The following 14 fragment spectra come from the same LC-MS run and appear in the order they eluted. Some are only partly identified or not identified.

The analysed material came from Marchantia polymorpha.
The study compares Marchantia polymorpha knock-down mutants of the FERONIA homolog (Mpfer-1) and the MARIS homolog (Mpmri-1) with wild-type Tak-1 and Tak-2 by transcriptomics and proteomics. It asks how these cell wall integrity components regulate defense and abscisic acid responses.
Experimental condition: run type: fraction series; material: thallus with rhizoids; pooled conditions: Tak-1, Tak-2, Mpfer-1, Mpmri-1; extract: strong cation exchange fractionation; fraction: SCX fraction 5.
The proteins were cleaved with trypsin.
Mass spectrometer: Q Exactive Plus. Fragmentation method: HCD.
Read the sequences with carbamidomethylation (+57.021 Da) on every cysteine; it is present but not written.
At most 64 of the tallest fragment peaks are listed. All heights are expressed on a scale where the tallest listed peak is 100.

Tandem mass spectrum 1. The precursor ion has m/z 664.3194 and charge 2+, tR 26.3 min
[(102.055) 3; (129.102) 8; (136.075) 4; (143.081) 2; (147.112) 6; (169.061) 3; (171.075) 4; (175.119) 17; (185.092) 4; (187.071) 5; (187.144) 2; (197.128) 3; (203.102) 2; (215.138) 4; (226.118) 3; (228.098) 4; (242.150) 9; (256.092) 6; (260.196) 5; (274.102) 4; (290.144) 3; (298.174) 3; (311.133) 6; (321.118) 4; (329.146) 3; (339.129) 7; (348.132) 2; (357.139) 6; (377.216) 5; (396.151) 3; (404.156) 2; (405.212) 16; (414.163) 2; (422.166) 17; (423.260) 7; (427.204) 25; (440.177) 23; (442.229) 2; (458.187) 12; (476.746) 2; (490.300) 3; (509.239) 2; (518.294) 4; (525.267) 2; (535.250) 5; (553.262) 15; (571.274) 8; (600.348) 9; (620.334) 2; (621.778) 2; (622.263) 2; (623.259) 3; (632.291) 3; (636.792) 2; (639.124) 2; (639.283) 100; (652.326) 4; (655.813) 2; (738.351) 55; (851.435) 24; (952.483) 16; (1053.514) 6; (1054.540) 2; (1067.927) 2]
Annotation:
y1	175.119
y2	290.144
y3	427.204
y5	639.283
y6	738.351
y7	851.435
y8	952.483
y8++	476.746
b2	187.071
b3	274.102
b2-H2O	169.061
b3-H2O	256.092
b4-H2O	357.139
b5-H2O	458.187
b6-H2O	571.274
a1	102.055
TT-H2O internal	185.092
TI-CO internal	187.144
VP internal	197.128
TT internal	203.102
TI internal	215.138
Likeliest peptide: EGSTTIVPDHDR picked at isotope +1 (99%)

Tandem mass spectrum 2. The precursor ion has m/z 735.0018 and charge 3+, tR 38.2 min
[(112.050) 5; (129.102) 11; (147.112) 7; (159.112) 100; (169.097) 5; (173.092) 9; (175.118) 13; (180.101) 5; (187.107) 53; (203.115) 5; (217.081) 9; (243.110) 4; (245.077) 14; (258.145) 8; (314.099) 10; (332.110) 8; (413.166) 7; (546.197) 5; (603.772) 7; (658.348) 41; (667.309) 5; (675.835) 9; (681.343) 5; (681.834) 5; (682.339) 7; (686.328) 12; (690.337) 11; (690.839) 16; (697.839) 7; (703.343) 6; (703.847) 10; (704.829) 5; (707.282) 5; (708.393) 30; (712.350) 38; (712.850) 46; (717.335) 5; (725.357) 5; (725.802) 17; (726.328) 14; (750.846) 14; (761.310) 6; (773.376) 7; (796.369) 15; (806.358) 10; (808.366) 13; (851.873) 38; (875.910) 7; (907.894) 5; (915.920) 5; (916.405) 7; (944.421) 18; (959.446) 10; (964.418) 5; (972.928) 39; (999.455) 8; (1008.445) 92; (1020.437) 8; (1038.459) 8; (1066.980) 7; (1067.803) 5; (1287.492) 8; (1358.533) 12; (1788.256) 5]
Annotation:
y1	175.118
y6	658.348
y7	773.376
y12++	686.328
y13++	750.846
y14++	808.366
y15++	851.873
y16++	915.920
y17++	944.421
y18++	972.928
y19++	1008.445
b2	187.107
b3	258.145
y18-NH3++	964.418
b2-H2O	169.097
a2	159.112
ES internal	217.081
GGQ internal	243.110
DE internal	245.077
SDE-H2O internal	314.099
SDE internal	332.110
Likeliest peptide: SVAGGQSDESREPEDGPSLER picked at isotope +1 (99%)

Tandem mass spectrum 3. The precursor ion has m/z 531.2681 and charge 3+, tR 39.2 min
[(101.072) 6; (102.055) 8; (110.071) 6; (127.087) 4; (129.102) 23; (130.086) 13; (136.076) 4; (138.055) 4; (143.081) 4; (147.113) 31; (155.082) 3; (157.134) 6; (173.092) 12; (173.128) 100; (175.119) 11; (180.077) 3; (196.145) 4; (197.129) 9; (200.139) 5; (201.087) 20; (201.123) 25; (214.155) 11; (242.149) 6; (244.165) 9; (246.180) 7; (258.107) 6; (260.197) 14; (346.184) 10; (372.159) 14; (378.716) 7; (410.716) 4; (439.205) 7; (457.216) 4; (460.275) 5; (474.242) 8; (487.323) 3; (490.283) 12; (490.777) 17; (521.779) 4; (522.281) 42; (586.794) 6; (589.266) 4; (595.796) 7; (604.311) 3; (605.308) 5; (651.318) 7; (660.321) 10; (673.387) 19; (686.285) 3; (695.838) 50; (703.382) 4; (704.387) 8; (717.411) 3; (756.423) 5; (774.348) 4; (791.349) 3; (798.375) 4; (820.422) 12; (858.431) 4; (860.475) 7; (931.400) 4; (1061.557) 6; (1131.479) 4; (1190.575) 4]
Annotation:
y1	147.113
y2	260.197
y4	460.275
y6	717.411
y9	1061.557
y10	1190.575
y10++	595.796
y11++	660.321
y12++	695.838
b2	201.123
y1-H2O	129.102
y1-NH3	130.086
y10-H2O++	586.794
y11-H2O++	651.318
a2	173.128
a3	244.165
AE-CO internal	173.092
AE internal	201.087
EQ internal	258.107
imm(Q)	101.072
imm(E)	102.055
Likeliest peptide: SLAEESEQKEAELK picked at isotope +1 (99%)

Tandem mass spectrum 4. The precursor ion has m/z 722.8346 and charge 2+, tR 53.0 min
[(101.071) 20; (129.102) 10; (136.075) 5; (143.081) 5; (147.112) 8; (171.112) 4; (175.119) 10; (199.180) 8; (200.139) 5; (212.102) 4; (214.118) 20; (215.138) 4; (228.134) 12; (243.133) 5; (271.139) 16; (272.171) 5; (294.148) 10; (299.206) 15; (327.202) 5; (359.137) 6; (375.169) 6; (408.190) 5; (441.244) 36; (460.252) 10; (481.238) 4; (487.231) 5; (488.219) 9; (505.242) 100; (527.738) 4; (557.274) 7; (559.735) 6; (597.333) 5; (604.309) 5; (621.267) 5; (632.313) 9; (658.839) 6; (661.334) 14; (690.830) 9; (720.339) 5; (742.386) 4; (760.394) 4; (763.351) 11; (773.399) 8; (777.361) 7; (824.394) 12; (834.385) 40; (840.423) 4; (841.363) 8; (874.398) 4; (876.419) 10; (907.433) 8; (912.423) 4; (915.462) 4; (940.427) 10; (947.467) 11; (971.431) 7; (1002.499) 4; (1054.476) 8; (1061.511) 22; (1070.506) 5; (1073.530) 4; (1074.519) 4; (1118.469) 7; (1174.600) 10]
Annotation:
y1	147.112
y2	294.148
y3	408.190
y4	505.242
y5	604.309
y6	661.334
y7	824.394
y9	1118.469
y9++	559.735
b3	214.118
b4	327.202
b6	621.267
b8	841.363
b9	940.427
y4-CH4SO	441.244
y4-H2O	487.231
y4-NH3	488.219
y6-CH4SO	597.333
y7-CH4SO	760.394
y9-CH4SO++	527.738
a2	129.102
a4	299.206
p-CH4SO++	690.830
GGL internal	228.134
PNM[Oxidation] internal	359.137
imm(Y)	136.075
Likeliest peptide: VGGLMM[Dioxidation]YGVPNM[Oxidation]K (60%); else VGGLM[Dioxidation]MYGVPNM[Oxidation]K (30%)
The fragments leave the site open.

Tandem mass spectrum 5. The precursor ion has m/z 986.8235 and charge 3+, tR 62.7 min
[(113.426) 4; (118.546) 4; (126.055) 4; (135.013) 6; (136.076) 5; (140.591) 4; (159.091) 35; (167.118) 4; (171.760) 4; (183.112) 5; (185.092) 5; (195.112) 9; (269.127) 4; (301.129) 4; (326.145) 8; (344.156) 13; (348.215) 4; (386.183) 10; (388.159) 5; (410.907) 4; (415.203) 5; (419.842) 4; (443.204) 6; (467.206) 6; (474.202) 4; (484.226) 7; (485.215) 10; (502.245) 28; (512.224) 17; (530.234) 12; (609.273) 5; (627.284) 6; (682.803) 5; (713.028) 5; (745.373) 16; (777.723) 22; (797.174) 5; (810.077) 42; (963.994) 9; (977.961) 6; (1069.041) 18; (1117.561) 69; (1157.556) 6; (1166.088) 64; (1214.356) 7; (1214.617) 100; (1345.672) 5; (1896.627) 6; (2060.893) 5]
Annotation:
y4	502.245
y20++	1069.041
y21++	1117.561
y22++	1166.088
y23++	1214.617
b4	386.183
b5	443.204
b6	530.234
b7	627.284
b6-H2O	512.224
b7-H2O	609.273
PP-CO internal	167.118
SP internal	185.092
PP internal	195.112
WGG internal	301.129
WGGS internal	388.159
imm(W)	159.091
Likeliest peptide: AAWGGSPPPPPTDVVEDKEATGPAKPEEK picked at isotope +1 (90%)

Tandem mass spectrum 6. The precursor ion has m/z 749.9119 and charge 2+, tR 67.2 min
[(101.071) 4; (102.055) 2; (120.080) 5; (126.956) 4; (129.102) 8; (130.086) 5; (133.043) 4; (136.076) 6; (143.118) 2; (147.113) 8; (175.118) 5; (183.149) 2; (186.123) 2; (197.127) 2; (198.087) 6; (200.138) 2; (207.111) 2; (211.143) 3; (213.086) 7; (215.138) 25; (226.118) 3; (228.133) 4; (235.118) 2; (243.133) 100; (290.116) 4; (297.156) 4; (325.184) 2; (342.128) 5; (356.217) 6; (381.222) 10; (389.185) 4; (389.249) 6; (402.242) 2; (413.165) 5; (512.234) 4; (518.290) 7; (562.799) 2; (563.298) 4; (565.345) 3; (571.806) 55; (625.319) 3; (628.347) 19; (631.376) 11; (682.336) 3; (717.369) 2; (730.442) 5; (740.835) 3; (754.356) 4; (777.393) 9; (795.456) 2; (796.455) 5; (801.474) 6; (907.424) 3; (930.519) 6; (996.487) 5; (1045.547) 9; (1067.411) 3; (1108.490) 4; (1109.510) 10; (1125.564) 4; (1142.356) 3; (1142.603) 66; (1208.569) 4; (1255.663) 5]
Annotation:
y1	147.113
y3	389.249
y4	518.290
y5	631.376
y6	730.442
y7	801.474
y8	930.519
y9	1045.547
y10	1142.603
y10++	571.806
y11++	628.347
b2	243.133
b3	356.217
y1-H2O	129.102
y1-NH3	130.086
y10-NH3	1125.564
y10-H2O++	562.799
y10-NH3++	563.298
a2	215.138
IP-CO internal	183.149
IP internal	211.143
PD internal	213.086
PDE internal	342.128
PDEA internal	413.165
PDEAV internal	512.234
PDEAVI internal	625.319
imm(E)	102.055
Likeliest peptide: LEIPDEAVIENKK picked at isotope +1 (99%)

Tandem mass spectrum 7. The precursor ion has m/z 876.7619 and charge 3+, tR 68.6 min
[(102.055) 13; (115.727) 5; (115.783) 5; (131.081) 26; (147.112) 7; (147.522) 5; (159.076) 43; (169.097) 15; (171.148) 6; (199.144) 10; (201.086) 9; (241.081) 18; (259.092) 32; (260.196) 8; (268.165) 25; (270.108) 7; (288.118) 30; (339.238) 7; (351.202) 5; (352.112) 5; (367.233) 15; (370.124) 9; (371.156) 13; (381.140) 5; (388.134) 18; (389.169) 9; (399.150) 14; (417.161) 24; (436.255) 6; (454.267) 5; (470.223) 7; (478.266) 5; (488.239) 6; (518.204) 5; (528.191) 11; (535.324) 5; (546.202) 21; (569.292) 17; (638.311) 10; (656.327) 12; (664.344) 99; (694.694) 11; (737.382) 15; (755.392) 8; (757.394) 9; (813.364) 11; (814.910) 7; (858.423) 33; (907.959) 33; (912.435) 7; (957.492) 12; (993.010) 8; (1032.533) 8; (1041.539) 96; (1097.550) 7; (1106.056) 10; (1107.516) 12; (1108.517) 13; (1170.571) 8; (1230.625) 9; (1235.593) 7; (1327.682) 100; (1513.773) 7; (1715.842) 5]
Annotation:
y1	147.112
y2	260.196
y9	1032.533
y11	1230.625
y12	1327.682
y12++	664.344
y14	1513.773
y14++	757.394
y15++	814.910
y16	1715.842
y16++	858.423
y17++	907.959
y18++	957.492
y19++	993.010
y20++	1041.539
y21++	1106.056
y22++	1170.571
b2	159.076
b3	288.118
b4	417.161
b5	546.202
b8	813.364
b9	912.435
y21-NH3++	1097.550
b3-H2O	270.108
b4-H2O	399.150
b5-H2O	528.191
a2	131.081
a5	518.204
PA internal	169.097
VV-CO internal	171.148
VV internal	199.144
AE internal	201.086
EE-H2O internal	241.081
EE internal	259.092
PAV internal	268.165
PAVV internal	367.233
EEE-H2O internal	370.124
EEE internal	388.134
PAVVS internal	454.267
PAVVSD internal	569.292
imm(E)	102.055
Likeliest peptide: SAEEEPAVVSDSVPPTTEAARDEIK picked at isotope +1 (99%)

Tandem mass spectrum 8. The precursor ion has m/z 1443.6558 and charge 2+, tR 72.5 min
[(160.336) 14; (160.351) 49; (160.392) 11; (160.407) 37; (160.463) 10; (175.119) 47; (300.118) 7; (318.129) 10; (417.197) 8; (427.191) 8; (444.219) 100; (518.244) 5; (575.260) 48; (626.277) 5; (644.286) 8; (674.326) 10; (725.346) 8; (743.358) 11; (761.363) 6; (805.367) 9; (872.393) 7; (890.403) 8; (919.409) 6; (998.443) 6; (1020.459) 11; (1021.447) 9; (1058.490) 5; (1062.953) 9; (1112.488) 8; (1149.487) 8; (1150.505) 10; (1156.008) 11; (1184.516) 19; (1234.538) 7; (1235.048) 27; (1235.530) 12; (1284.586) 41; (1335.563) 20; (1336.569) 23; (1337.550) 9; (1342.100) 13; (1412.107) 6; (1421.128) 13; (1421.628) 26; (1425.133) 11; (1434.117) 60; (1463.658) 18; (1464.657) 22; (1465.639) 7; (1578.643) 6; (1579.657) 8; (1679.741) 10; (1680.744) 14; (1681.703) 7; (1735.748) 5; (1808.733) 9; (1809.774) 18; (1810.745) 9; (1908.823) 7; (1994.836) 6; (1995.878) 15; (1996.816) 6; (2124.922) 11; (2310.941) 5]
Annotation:
y1	175.119
y4	444.219
y6	674.326
y7	805.367
y9	1021.447
y10	1150.505
y12	1336.569
y13	1464.657
y14	1579.657
y15	1680.744
y16	1809.774
y17	1908.823
y18	1995.878
y18++	998.443
y19	2124.922
y19++	1062.953
y20++	1112.488
y22++	1184.516
y23++	1235.048
y24++	1284.586
y25++	1342.100
b3	318.129
b4	417.197
b5	518.244
b6	575.260
b8	761.363
b9	890.403
b14	1421.628
b22++	1156.008
y4-NH3	427.191
b3-H2O	300.118
b7-H2O	644.286
b8-H2O	743.358
b9-H2O	872.393
b11-H2O	1058.490
p-H2O++	1434.117
Likeliest peptide: TTDVTGSVESVETDKGEETN[Deamidated]MVMPGDR picked at isotope +1 (90%)

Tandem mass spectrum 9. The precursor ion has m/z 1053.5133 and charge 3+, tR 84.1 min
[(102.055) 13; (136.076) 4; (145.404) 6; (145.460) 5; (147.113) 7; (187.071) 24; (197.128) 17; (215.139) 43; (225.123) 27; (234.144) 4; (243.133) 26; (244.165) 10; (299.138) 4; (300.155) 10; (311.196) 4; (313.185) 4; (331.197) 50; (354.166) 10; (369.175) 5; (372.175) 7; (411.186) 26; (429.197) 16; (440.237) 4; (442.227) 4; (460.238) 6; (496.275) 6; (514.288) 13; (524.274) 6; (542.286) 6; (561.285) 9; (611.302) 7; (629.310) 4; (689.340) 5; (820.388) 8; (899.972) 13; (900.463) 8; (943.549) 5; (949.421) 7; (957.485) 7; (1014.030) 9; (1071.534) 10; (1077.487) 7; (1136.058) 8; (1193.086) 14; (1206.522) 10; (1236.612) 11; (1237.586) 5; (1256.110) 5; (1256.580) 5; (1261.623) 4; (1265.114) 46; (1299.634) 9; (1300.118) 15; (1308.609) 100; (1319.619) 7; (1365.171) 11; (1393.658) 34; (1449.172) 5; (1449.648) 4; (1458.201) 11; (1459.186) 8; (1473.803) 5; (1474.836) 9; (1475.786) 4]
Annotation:
y1	147.113
y2	234.144
y3	331.197
y4	460.238
y5	561.285
y6	689.340
y7	820.388
y8	949.421
y9	1077.487
y10	1206.522
y11	1319.619
y15++	899.972
y16++	957.485
y17++	1014.030
y18++	1071.534
y19++	1136.058
y20++	1193.086
y21++	1236.612
y22++	1265.114
y23++	1308.609
y24++	1365.171
y25++	1393.658
y26++	1458.201
b2	243.133
b3	372.175
b4	429.197
b5	542.286
b6	629.310
y3-H2O	313.185
y4-H2O	442.227
y22-H2O++	1256.110
y22-NH3++	1256.580
y23-H2O++	1299.634
y23-NH3++	1300.118
y26-H2O++	1449.172
b2-H2O	225.123
b3-H2O	354.166
b4-H2O	411.186
b5-H2O	524.274
b6-H2O	611.302
a1	102.055
a2	215.139
a5	514.288
EG internal	187.071
LEG internal	300.155
Likeliest peptide: ELEGLSGSNEDIDRPLLLEQEMQTEPSK picked at isotope +1 (99%)

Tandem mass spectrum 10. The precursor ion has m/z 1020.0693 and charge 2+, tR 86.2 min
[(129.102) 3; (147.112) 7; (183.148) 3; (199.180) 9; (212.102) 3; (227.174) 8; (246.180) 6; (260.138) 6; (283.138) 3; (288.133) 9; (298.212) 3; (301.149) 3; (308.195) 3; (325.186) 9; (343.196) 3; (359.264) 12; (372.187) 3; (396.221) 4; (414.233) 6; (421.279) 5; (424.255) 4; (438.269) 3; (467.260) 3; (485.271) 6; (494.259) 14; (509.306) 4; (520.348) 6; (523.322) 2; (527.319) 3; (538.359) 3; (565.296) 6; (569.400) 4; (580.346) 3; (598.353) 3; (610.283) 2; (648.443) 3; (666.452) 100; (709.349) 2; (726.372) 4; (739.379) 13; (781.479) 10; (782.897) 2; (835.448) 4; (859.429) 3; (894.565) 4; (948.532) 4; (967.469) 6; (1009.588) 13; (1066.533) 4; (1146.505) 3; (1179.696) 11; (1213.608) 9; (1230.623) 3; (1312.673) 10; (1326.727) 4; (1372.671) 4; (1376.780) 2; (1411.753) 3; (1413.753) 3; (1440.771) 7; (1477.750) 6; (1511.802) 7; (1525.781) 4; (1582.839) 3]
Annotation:
y1	147.112
y2	246.180
y3	359.264
y5	569.400
y6	666.452
y7	781.479
y8	894.565
y9	1009.588
y11	1179.696
y12	1326.727
y13	1440.771
y14	1511.802
y15	1582.839
b2	227.174
b3	298.212
b6	527.319
b7	598.353
b9	859.429
b14	1372.671
y1-H2O	129.102
y13-CH4SO	1376.780
b5-H2O	438.269
b6-H2O	509.306
b7-H2O	580.346
a2	199.180
AGTA internal	301.149
PPI internal	308.195
IAGT internal	343.196
PPIL internal	421.279
PPILV internal	520.348
Likeliest peptide: IIAGTAANM[Oxidation]GIDIDPPILVK picked at isotope +1 (99%)

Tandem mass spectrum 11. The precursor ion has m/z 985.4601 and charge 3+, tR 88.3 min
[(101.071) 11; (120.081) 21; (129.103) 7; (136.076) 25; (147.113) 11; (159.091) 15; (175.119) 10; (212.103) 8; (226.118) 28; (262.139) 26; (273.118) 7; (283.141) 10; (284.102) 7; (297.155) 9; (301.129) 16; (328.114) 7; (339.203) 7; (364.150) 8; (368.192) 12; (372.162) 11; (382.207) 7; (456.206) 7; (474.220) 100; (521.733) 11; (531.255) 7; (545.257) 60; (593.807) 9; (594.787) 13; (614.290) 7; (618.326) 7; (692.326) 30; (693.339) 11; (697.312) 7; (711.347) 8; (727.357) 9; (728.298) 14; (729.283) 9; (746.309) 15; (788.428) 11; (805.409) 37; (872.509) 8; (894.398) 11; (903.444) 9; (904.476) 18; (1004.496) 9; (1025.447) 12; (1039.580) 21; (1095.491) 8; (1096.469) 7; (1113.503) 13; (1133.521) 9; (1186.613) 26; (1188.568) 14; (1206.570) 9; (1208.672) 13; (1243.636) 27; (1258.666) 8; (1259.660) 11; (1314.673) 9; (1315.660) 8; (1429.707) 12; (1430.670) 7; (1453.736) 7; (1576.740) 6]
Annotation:
y1	147.113
y2	262.139
y4	474.220
y5	545.257
y6	692.326
y7	805.409
y8	904.476
y11	1186.613
y11++	593.807
y12	1243.636
y13	1314.673
y14	1429.707
b2	301.129
b3	372.162
b7	746.309
b11	1113.503
y1-H2O	129.103
y4-H2O	456.206
b2-NH3	284.102
b7-H2O	728.298
b7-NH3	729.283
b10-NH3	1025.447
b11-H2O	1095.491
b11-NH3	1096.469
PN internal	212.103
PQ internal	226.118
NAS internal	273.118
PNA internal	283.141
PQA internal	297.155
PDD internal	328.114
TFD internal	364.150
PQAA internal	368.192
PNAV internal	382.207
PQAAY internal	531.255
imm(Q)	101.071
imm(F)	120.081
imm(Y)	136.076
imm(W)	159.091
Likeliest peptide: WNASEGTPQAAYTFDAGPNAVLFAPDDK picked at isotope +1 (99%)

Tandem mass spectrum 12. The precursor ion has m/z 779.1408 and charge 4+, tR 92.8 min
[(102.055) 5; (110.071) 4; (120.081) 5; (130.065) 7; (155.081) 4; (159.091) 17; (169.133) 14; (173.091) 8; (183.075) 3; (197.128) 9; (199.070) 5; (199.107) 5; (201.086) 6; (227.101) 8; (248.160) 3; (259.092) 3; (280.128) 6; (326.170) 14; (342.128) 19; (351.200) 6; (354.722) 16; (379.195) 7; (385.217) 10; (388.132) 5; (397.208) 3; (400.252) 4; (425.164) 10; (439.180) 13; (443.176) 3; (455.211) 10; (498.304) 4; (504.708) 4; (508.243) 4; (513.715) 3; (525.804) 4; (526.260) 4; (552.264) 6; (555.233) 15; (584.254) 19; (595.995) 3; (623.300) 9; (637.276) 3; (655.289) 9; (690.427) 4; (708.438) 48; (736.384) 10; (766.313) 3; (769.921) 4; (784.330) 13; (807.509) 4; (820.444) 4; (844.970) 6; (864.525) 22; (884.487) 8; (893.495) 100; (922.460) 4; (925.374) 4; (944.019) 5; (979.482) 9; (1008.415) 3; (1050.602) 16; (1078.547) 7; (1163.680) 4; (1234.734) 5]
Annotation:
y2	248.160
y3	385.217
y4	498.304
y6	708.438
y6++	354.722
y7	807.509
y8	864.525
y9	1050.602
y9++	525.804
y10	1163.680
y11	1234.734
y15++	844.970
y16++	893.495
y16+++	595.995
y17++	944.019
b2	201.086
b4	397.208
b5	526.260
b6	655.289
b7	784.330
y6-H2O	690.427
y16-H2O++	884.487
b2-H2O	183.075
b3-H2O	280.128
b4-H2O	379.195
b5-H2O	508.243
b6-H2O	637.276
b7-H2O	766.313
a1	102.055
a2	173.091
PV-CO internal	169.133
PV internal	197.128
TP internal	199.107
EP internal	227.101
EE internal	259.092
PVE internal	326.170
PED internal	342.128
EEE internal	388.132
PPED internal	439.180
PEDT internal	443.176
PVEE internal	455.211
PPEDI internal	552.264
PVEEE internal	584.254
PPEDIA internal	623.300
imm(H)	110.071
imm(W)	159.091
Likeliest peptide: EAPVEEEPEDTTPPEDIALWGVPLLHTK picked at isotope +1 (99%)

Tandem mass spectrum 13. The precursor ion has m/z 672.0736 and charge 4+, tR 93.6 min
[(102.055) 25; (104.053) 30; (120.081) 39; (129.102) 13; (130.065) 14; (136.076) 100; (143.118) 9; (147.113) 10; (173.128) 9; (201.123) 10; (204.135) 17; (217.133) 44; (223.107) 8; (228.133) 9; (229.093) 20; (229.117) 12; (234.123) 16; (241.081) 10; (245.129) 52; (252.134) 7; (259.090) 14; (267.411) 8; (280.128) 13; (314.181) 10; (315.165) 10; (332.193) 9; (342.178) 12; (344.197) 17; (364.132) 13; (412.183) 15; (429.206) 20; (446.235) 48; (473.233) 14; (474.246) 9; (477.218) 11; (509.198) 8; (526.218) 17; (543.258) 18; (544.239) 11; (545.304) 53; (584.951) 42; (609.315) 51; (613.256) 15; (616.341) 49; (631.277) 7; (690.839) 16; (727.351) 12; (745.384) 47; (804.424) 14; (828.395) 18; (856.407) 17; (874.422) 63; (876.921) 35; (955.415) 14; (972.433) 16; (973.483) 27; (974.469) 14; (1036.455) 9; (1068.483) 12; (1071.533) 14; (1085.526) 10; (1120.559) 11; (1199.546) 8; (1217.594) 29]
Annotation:
y1	147.113
y2	204.135
y3	332.193
y4	446.235
y5	545.304
y6	616.341
y7	745.384
y8	874.422
y9	973.483
y10	1120.559
y11	1217.594
y11++	609.315
y12++	690.839
y15++	856.407
b5	544.239
b6	631.277
b9	972.433
b10	1085.526
y1-H2O	129.102
y3-H2O	314.181
y3-NH3	315.165
y4-NH3	429.206
b4-H2O	412.183
b5-H2O	526.218
b6-H2O	613.256
b9-NH3	955.415
b10-NH3	1068.483
b11-NH3	1199.546
a1	102.055
SL-CO internal	173.128
SL internal	201.123
PF-CO internal	217.133
LN internal	228.133
NN internal	229.093
VE internal	229.117
EE-H2O internal	241.081
PF internal	245.129
EE internal	259.090
LNN internal	342.178
PFV internal	344.197
imm(M)	104.053
imm(F)	120.081
imm(Y)	136.076
Likeliest peptide: ESVNNSLNNLMSYPFVEEAVNQGK picked at isotope +2 (98%)

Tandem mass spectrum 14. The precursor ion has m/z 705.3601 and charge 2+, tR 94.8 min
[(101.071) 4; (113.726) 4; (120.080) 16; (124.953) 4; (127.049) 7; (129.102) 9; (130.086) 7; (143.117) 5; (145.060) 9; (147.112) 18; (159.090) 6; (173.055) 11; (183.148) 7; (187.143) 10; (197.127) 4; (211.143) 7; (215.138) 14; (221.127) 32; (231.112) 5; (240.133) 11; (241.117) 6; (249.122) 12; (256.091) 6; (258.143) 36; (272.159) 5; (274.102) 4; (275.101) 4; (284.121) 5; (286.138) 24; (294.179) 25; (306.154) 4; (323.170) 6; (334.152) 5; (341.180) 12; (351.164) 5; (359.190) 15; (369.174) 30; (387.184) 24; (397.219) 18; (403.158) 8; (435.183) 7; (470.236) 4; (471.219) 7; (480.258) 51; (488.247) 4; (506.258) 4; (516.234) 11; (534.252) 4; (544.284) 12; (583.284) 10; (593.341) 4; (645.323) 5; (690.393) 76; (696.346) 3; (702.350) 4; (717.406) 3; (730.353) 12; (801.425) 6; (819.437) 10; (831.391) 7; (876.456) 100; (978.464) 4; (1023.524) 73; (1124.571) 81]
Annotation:
y1	147.112
y2	294.179
y3	480.258
y4	593.341
y5	690.393
y6	819.437
y7	876.456
y8	1023.524
y9	1124.571
b2	173.055
b3	286.138
b4	387.184
b5	534.252
y1-H2O	129.102
y1-NH3	130.086
y6-H2O	801.425
b4-H2O	369.174
a2	145.060
a3	258.143
a4	359.190
a5	506.258
p-H2O++	696.346
PI-CO internal	183.148
IT-CO internal	187.143
IT-H2O internal	197.127
PI internal	211.143
IT internal	215.138
TF-CO internal	221.127
TF-H2O internal	231.112
TF internal	249.122
GIT internal	272.159
GEP internal	284.121
WF internal	334.152
PIW internal	397.219
TFGE internal	435.183
imm(F)	120.080
imm(W)	159.090
Likeliest peptide: N[Deamidated]GITFGEPIWFK (99%)